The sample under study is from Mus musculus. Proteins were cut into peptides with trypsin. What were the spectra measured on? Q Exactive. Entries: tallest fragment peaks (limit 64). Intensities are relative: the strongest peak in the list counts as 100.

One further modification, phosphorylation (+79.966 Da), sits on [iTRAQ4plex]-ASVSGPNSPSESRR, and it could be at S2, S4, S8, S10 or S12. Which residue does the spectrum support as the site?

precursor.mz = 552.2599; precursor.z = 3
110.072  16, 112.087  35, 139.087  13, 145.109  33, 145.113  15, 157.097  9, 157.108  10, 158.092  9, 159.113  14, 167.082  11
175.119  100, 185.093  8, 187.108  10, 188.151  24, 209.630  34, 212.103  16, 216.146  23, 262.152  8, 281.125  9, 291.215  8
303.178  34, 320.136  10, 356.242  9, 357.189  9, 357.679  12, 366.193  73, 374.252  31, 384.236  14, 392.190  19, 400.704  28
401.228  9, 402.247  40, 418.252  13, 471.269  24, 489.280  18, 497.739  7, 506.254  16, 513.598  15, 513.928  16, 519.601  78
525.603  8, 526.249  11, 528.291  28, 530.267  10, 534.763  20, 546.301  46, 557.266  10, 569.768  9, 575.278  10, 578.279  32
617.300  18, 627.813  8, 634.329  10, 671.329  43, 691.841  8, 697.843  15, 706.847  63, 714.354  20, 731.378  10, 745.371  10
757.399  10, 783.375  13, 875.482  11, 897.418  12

S8 is the site: [iTRAQ4plex]-ASVSGPNS[Phospho]PSESRR. It is S8, and not S10, that fits y6++ at 366.193, y5 at 634.329 and y6 at 731.378. The observation of b4 at 489.280, b5 at 546.301 and b7 at 757.399 is consistent with S8 and inconsistent with S4. y3++ at 209.630, y6++ at 366.193 and y3 at 418.252: consistent with S8, not with S12.

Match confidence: very high, 99%
Annotation: y1 175.119; parent-H3PO4+++ 519.601; y6++ 366.193; b5 546.301; y13-H3PO4++ 671.329; b3 402.247; Imm-R-NH3 112.087; b2 303.178; y3++ 209.630; tag ion 145.109; y11-H3PO4++ 578.279; a3 374.252; y7-H3PO4++ 400.704; b5-H2O 528.291; b4-H2O 471.269; a1 188.151; b1 216.146; y10-H3PO4++ 534.763; y6-NH3 714.354; y5-NH3 617.300; b4 489.280; int PN 212.103; y9-H3PO4++ 506.254; int SV-CO 159.113; b3-H2O 384.236; y3 418.252; y6-NH3++ 357.679; int PS-H2O 167.082; b7 757.399; y5 634.329; y4-NH3 530.267; int SV 187.108; y1-H2O 157.108; int PSESR 557.266; y6 731.378; y3-NH3 401.228; int PS-CO 157.097; y6-H2O++ 357.189; y1-NH3 158.092; y12-H3PO4++ 627.813; int PS 185.093; b13-H3PO4++ 691.841